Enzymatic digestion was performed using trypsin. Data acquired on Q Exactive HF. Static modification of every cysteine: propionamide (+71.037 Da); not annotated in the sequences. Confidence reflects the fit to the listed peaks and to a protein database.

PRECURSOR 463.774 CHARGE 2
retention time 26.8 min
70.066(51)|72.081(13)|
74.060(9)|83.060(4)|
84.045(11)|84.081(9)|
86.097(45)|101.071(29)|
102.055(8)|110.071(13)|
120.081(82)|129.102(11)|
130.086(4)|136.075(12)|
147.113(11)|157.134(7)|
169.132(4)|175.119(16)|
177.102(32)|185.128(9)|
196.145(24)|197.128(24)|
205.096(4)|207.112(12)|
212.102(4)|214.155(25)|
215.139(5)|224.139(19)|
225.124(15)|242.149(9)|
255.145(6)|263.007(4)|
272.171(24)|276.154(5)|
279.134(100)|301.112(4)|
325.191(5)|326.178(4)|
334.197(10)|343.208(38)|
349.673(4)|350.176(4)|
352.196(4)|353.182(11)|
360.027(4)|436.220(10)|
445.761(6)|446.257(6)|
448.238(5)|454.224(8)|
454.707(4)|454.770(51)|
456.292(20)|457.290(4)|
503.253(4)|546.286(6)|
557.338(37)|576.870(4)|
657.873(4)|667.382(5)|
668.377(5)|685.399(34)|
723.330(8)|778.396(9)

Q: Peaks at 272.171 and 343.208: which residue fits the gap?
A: The difference is 71.037, which corresponds to alanine (A), residue mass 71.037.

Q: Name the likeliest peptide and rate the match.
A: QLQTLAPR (99%)

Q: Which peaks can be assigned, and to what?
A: 70.066 (immonium P) | 74.060 (immonium T) | 84.045 (immonium Q-17) | 86.097 (immonium L/I) | 101.071 (a(1)) | 157.134 (internal LA-28) | 175.119 (y(1)) | 185.128 (internal LA) | 197.128 (internal TL-18) | 214.155 (a(2)) | 215.139 (internal TL) | 224.139 (b(2)-18) | 225.124 (b(2)-17) | 242.149 (b(2)) | 255.145 (y(2)-17) | 272.171 (y(2)) | 326.178 (y(3)-17) | 334.197 (y(6)-18^2) | 343.208 (y(3)) | 352.196 (b(3)-18) | 353.182 (b(3)-17) | 454.224 (b(4)-17) | 454.770 (prec-18^2) | 456.292 (y(4)) | 557.338 (y(5)) | 667.382 (y(6)-18) | 668.377 (y(6)-17) | 685.399 (y(6))

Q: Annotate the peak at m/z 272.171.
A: At m/z 272.171 the ion is y(2), which denotes the last 2 residues (PR), charge 1+.

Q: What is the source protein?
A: 5'-3' exonuclease PLD3 (PLD3, Q2KJJ8), residues 150 to 157.

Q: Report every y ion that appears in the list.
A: y1, y2, y3, y4, y5 and y6.

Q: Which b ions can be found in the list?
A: b2.